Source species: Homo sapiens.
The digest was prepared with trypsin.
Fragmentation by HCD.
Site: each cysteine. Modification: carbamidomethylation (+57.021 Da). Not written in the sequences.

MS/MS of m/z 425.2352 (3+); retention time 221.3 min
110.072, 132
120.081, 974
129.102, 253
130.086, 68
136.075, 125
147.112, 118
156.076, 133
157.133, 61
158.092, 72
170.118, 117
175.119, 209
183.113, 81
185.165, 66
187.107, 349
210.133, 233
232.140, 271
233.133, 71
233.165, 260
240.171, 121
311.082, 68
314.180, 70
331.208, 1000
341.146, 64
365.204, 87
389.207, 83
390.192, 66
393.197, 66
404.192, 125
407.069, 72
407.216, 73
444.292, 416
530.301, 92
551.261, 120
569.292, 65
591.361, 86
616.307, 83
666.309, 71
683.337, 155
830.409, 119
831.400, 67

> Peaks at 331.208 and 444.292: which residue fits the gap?
Gap: 113.084 | Match: leucine or isoleucine (L/I) | Residue mass: 113.084

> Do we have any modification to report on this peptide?
No, none.

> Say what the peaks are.
175.119 y1 +R, 232.140 y2 +G, 331.208 y3 +V, 444.292 y4 +L, 591.361 y5 +F, 530.301 y9²⁺, 569.292 b5, 683.337 b6 +N, 830.409 b7 +F, 158.092 y1-NH3, 314.180 y3-NH3, 666.309 b6-NH3, 187.107 a2, 341.146 internal PEN, 120.081 immonium F

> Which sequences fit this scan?
1. DVKPENFLVGR [0.99]

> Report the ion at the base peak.
m/z 331.208 is labelled y3, which refers to the last 3 residues (VGR), charge 1+.

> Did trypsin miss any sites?
Missed cleavages: none.